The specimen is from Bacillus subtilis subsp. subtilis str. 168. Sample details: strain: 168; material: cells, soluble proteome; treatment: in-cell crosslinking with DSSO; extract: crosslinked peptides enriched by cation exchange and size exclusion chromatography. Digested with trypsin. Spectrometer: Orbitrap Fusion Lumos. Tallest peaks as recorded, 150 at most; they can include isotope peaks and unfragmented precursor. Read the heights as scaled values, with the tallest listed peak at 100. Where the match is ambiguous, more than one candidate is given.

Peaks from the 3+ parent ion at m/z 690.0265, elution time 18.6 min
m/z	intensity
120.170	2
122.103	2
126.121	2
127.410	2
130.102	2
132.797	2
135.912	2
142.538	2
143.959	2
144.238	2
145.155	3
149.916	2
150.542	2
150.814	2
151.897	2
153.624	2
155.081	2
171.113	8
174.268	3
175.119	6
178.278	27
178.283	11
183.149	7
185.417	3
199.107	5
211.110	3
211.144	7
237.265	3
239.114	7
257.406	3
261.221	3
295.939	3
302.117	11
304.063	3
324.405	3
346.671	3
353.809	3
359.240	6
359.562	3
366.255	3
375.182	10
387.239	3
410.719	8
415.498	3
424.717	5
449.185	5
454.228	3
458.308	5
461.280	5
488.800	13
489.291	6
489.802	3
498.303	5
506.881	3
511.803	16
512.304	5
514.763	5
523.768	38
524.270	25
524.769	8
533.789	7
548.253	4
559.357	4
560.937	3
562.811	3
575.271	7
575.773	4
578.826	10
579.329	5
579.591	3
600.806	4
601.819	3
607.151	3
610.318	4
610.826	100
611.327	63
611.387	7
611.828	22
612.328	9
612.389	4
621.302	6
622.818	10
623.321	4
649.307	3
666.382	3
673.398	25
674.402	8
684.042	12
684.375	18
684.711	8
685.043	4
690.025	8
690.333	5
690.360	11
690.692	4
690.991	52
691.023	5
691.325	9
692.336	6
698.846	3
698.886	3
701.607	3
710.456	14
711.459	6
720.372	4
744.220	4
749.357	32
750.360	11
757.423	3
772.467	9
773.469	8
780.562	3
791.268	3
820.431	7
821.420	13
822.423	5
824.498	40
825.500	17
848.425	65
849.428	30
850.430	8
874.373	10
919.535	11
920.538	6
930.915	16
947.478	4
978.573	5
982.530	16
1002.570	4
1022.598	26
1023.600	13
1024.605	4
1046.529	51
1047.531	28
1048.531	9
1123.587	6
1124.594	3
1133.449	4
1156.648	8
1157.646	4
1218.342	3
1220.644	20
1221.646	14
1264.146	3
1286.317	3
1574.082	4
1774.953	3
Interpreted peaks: 610.826: y11++ | 848.425: b8 | 611.327: y11++ iso1 | 749.357: b7 | 849.428: b8 iso1 | 673.398: y6 | 611.828: y11++ iso2 | 1220.644: y11 | 1221.646: y11 iso1 | 690.360: prec+++ iso1 | 302.117: PGM(ox) internal | 750.360: b7 iso1 | 919.535: y8 | 375.182: b7++ | 578.826: y11-CH4SO++ | 612.328: y11++ iso3 | 772.467: y7 | 773.469: y7 iso1 | 690.025: prec+++ | 1156.648: y11-CH4SO | 674.402: y6 iso1 | 850.430: b8 iso2 | 239.114: b2 | 533.789: y9++ | 820.431: a8 | 575.271: b11++ | 920.538: y8 iso1 | 359.240: y3 | 175.119: y1 | 1123.587: y10 | 424.717: b8++ | 458.308: y4 | 691.023: prec+++ iso3 | 449.185: PGM(ox)F internal | 579.329: y11-CH4SO++ iso1 | 947.478: b18++ | 575.773: b11++ iso1 | 1002.570: y9-CH4SO | 610.318: PDLQGV internal | 1157.646: y11-CH4SO iso1 | 690.692: prec+++ iso2 | 559.357: y5 | 548.253: PGM(ox)FV internal | 1124.594: y10 iso1 | 601.819: y11-H2O++ | 454.228: PDLQ internal | 346.671: b6++
Possible sequences: {"THPDLQGVPGM(ox)FVNTVALR": "99%"}
Molecular formula: C91H146N26O27S | Calculated monoisotopic mass: 2067.0571 Da | Precursor error: +0.3 ppm | Share of listed intensity explained: 44% | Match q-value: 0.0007 | Source protein: Surfactin synthase subunit 2 (srfAB, Q04747) | Location: 1318-1336 | Organism: Bacillus subtilis | Observed mass: 2067.058 Da | Order taken from the database: T1-H2, P3-Q6, A17-L18
Further peaks fit a co-eluting peptide: RLIDIVNPTPQTVDALM(ox)R (3+, m/z 690.05): 498.303: b4 | 611.387: b5 | 621.302: y5 | 710.456: b6 | 720.372: y6 | 821.420: y7 | 824.498: b7 | 1022.598: b9 | 1046.529: y9